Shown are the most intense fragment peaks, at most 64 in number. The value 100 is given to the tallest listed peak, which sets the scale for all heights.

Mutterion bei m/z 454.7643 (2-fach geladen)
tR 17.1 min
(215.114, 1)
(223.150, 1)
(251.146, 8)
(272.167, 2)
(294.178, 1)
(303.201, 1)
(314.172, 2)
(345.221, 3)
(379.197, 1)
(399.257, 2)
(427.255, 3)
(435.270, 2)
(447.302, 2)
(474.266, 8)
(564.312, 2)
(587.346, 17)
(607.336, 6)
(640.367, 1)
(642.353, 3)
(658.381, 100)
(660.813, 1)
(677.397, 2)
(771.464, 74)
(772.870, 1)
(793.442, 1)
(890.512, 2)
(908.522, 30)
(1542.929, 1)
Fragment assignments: 345.221 is y3 +IGR | 474.266 is y4 +E | 587.346 is y5 +L | 294.178 is y5^2 | 658.381 is y6 +A | 771.464 is y7 +L | 251.146 is b2 +HL | 435.270 is b4 +AL | 564.312 is b5 +E | 677.397 is b6 +I | 215.114 is y2-NH3 | 640.367 is y6-H2O | 223.150 is a2 | 908.522 is p | 427.255 is internal-LALE
Candidate sequences:
1) HLALEIGR (confidence 99%)
Precursor mass error: -10.9 ppm; Cleavages seen: 6 of 7; Species: Periconia digitata; Observed mass: 907.514 Da; Residues whose order the peaks leave open: G7-R8

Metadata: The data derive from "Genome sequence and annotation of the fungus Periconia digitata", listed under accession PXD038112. The sample was sourced from Periconia digitata. Sample details: strain: Y3 (CNCM I-4278); material: mycelium. Proteins were subjected to digestion with trypsin. The instrument was timsTOF Pro.